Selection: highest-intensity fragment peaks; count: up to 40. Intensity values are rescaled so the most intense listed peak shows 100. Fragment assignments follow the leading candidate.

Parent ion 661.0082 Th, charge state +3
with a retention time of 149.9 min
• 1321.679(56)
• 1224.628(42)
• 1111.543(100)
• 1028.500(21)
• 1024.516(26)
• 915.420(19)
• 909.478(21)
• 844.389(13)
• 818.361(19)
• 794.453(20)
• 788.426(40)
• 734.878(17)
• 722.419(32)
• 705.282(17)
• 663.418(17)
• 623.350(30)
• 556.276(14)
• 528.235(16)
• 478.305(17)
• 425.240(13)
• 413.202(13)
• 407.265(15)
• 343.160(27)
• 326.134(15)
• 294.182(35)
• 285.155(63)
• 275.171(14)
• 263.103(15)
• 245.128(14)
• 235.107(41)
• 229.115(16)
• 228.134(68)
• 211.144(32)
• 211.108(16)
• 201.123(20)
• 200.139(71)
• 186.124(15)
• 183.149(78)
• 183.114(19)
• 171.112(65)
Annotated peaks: y2 = 294.18; y3 = 407.27; y4 = 478.31; y5 = 663.42; y6 = 794.45; y7 = 909.48; y8 = 1024.52; y9 = 1111.54; y9++ = 556.28; y10 = 1224.63; y11 = 1321.68; y12++ = 734.88; b2 = 171.11; b3 = 285.16; int(LS-H2O) = 183.11; int(PL-CO) = 183.15; int(LN-CO) = 200.14; int(LS) = 201.12; int(PL) = 211.14; int(LN) = 228.13; int(DF-CO) = 235.11; int(FP) = 245.13; int(DF) = 263.10; int(NLD) = 343.16; int(PLSD) = 413.20
ID: GLNLDFPLSDDMK(cam)ALFK
Match confidence: 90%
Next best: nothing close
Mods: carbamidomethylation on K13; Molecular formula: C90H141N21O27S; Calculated mass: 1980.0026 Da; Precursor error: +0.1 ppm; Bond coverage: 13 of 16; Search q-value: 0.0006; Precursor neutral mass: 1980.003 Da

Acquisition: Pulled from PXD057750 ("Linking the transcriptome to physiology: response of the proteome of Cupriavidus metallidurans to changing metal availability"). Taxonomy: Cupriavidus metallidurans CH34. Conditions of this sample: medium: Tris-buffered mineral salt medium with sodium gluconate. Proteolysis was carried out with trypsin. Instrument: Orbitrap Exploris 480 (fragmentation by HCD).